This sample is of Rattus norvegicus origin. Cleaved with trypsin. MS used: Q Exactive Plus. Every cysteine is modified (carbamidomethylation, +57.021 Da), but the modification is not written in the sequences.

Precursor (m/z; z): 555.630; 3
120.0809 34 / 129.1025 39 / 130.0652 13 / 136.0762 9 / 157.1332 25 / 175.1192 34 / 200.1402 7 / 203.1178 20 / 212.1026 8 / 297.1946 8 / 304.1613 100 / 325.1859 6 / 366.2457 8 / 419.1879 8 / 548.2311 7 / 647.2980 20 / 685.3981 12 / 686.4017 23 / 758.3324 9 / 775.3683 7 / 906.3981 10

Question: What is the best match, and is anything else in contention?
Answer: KLKEIFMQVEDER, almost certain

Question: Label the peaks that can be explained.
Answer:
304.16	y2
120.08	F immonium
175.12	y1
647.30	y5
906.40	y7
758.33	y6-NH3
419.19	y3
548.23	y4

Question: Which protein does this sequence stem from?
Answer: Myosin-10 (Myh10, Q9JLT0), residues 1850 to 1862; the same sequence is also encoded elsewhere (other genes: 1).

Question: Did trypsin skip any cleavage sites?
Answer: 2 left uncut: after K1 and K3.

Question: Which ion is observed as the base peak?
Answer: The peak at m/z 304.1613 is assigned to y2, which represents the last 2 residues (ER), charge 1+.

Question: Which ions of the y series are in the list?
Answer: y1, y2, y3, y4, y5 and y7.